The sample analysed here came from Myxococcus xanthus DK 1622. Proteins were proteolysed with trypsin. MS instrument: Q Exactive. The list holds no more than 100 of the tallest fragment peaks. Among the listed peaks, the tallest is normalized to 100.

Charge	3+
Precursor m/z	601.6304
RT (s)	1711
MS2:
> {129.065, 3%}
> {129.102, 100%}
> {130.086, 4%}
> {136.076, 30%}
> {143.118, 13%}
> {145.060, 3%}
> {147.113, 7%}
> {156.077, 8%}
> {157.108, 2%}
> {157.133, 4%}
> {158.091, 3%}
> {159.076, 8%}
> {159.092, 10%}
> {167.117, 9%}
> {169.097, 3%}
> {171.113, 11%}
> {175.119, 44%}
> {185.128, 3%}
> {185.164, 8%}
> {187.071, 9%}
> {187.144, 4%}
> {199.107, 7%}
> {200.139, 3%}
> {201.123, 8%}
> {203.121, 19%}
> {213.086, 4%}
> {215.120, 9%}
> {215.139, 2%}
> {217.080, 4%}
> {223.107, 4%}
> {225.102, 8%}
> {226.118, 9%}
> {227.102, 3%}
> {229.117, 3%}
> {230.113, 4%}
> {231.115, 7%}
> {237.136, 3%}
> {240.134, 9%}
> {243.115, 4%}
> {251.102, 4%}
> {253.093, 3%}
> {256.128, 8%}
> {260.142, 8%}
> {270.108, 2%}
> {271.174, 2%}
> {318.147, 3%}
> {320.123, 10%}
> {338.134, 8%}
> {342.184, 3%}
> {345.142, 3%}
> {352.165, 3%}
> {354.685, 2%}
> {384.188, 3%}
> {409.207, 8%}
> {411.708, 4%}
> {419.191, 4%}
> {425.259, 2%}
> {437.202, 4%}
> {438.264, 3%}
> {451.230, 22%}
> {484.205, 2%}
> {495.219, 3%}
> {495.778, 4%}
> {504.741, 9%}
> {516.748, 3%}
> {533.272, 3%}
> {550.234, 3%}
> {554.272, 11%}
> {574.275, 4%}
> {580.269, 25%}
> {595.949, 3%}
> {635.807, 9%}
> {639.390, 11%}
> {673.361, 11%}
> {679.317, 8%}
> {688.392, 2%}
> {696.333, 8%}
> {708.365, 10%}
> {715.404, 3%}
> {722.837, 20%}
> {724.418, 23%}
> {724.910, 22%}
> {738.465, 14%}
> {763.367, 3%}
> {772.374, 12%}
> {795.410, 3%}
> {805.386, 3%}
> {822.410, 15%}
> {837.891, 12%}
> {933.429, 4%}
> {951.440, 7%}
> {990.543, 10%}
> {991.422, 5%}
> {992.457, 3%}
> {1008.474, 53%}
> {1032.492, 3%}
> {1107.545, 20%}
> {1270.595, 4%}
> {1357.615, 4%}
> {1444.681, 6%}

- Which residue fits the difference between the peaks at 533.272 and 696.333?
  For a gap of 163.061, the match is tyrosine (Y), with residue mass 163.063.

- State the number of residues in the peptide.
  Residue count: 15.

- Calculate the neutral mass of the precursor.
  1801.869 Da, found by subtracting 1.00728 from the m/z and multiplying the difference by 3.

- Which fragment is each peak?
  [(136.076, "Y immonium"), (157.108, "y1-H2O"), (158.091, "y1-NH3"), (159.076, "internal GE-CO"), (175.119, "y1"), (187.071, "internal GE"), (203.121, "internal MV-CO"), (223.107, "internal SY-CO"), (226.118, "y3^2"), (231.115, "internal MV"), (243.115, "b2-NH3"), (251.102, "internal SY"), (260.142, "b2"), (318.147, "internal MVS"), (320.123, "internal SSY-H2O"), (338.134, "internal SSY"), (342.184, "b3-NH3"), (354.685, "y5^2"), (411.708, "y6^2"), (437.202, "internal VSSY"), (451.230, "y3"), (504.741, "y8^2"), (533.272, "b5"), (554.272, "y9^2"), (580.269, "y4"), (595.949, "precursor-NH3^3"), (635.807, "y10^2"), (679.317, "y11^2"), (696.333, "b6"), (708.365, "y5"), (722.837, "y12^2"), (763.367, "y13-H2O^2"), (772.374, "y13^2"), (795.410, "b7"), (805.386, "y6-NH3"), (822.410, "y6"), (837.891, "y14^2"), (933.429, "y7-H2O"), (951.440, "y7"), (1008.474, "y8"), (1107.545, "y9"), (1270.595, "y10"), (1357.615, "y11"), (1444.681, "y12")]

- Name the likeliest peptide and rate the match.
  KMVSSYVGENKEFER - 0.99

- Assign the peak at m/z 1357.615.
  The annotation at m/z 1357.615 is y11, which stands for the last 11 residues (SYVGENKEFER), charge 1+.

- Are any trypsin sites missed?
  2; cleavage was missed after K1 and K11.

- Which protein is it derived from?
  3-oxoacid CoA-transferase family, subunit A (MXAN_3790, Q1D5V1), residues 72 to 86.

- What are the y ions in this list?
  y1, y3, y4, y5, y6, y7, y8, y9, y10, y11, y12, y13 and y14.